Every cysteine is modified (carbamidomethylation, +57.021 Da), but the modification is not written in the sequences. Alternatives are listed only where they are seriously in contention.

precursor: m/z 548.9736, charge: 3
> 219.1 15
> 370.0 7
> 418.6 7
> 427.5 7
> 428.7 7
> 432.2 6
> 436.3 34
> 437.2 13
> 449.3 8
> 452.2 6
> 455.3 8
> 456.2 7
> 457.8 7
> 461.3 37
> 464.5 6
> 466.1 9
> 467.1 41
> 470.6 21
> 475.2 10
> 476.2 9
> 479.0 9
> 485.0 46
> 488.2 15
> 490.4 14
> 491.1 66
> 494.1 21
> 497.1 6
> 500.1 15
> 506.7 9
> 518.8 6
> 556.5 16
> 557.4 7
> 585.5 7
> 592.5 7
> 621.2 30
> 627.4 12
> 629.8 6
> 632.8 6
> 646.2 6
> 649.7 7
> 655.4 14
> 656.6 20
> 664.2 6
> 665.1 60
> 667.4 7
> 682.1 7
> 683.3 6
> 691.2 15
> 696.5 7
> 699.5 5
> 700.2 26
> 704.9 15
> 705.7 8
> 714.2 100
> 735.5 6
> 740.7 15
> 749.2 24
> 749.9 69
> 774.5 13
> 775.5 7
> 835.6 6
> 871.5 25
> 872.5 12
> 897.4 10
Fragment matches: 219.1 is y2 +AE; 646.2 is y7; 774.5 is y8 +K; 655.4 is b5; 871.5 is b7 +TN[Deamidated]; 436.3 is b7^2+; 585.5 is b10^2+ +KLG; 621.2 is b11^2+ +A; 714.2 is b13^2+ +SV; 749.9 is b14^2+ +A; 704.9 is b13-H2O^2+; 740.7 is b14-H2O^2+; 627.4 is a5; 500.1 is b14^3+ or b8^2+; 775.5 is y8 isotope; 872.5 is b7 isotope
Best hit: IRKWATN[Deamidated]KLGASVAE
ID confidence: 95%
Monoisotopic mass: 1643.8995 Da
Precursor mass error: -0.3 ppm
Intensity explained: 37%
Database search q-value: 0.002
Observed mass: 1643.899 Da
Stretches of unproven order: I1-A5, T6-N7, L9-G10, S12-V13

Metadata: The biological source of the sample is Schizosaccharomyces pombe OY26. Sample details: strain: oy26; material: whole cell lysate; extract: in-gel digest with GluC. Protease used: Glu-C. These are CID spectra acquired on LTQ Orbitrap Elite. The fragment scans are low resolution (about ±0.5 m/z).